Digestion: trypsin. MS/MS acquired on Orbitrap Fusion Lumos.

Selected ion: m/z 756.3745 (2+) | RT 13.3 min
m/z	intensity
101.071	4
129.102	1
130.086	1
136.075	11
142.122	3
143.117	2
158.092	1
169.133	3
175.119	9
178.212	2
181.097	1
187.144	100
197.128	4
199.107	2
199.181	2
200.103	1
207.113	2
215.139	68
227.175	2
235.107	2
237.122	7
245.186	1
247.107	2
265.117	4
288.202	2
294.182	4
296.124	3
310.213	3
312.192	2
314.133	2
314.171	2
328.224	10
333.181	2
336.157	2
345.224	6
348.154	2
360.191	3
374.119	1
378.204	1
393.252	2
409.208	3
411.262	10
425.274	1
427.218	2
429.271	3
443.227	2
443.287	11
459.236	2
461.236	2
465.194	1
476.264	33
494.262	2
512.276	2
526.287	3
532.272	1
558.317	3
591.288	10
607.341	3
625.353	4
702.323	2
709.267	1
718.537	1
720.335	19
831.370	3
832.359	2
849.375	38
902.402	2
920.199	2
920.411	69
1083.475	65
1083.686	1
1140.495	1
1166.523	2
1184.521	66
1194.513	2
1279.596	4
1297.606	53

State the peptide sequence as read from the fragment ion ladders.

The precursor at m/z 756.3745 with charge 2+ has a neutral mass of 1510.734 Da.

y ladder (C-terminus first), start = water + proton (19.018):
y1 175.119: +156.101 = R
y2 288.202: +113.083 = L/I
y3 345.224: +57.022 = G
y4 476.264: +131.040 = M
y5 591.288: +115.024 = D
y6 720.335: +129.047 = E
y7 849.375: +129.040 = E
y8 920.411: +71.036 = A
y9 1083.475: +163.064 = Y
y10 1184.521: +101.046 = T
y11 1297.606: +113.085 = L/I
Delta (MH+ - last y): 214.14 = possibly L/I + T (order not shown)

Start at 1.007 (a proton) and follow the b series from the N-terminus:
b2 215.139: +214.132 = possibly L/I + T (order not shown)
b3 328.224: +113.085 = L/I
b4 429.271: +101.047 = T

What the steps support is <gap 214.132>LTYAEEDMGLR; they leave the rest open. Mass does not tell L from I, so L stands for either.

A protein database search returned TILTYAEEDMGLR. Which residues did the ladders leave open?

Gap 214.132 -> TI (214.132)
The peptide's calculated mass is 1510.734 Da.

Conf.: 0.99
Peaks accounted for:
Y immonium 136.075
y(1)-NH3 158.092
y(1) 175.119
a(2) 187.144
b(2)-H2O 197.128
internal-IL-CO 199.181
internal-YA-CO 207.113
b(2) 215.139
internal-IL 227.175
internal-YA 235.107
internal-TY-CO 237.122
internal-TY-H2O 247.107
internal-TY 265.117
y(2) 288.202
b(3)-H2O 310.213
b(3) 328.224
internal-TYA 336.157
y(3) 345.224
internal-LTY-H2O 360.191
internal-EED 374.119
internal-LTY 378.204
b(4)-H2O 411.262
b(4) 429.271
y(4)-NH3 459.236
internal-TYAE 465.194
y(4) 476.264
y(5) 591.288
y(6)-H2O 702.323
y(6) 720.335
y(7)-H2O 831.370
y(7) 849.375
y(8)-H2O 902.402
y(8) 920.411
y(9) 1083.475
y(10)-H2O 1166.523
y(10) 1184.521
y(11)-H2O 1279.596
y(11) 1297.606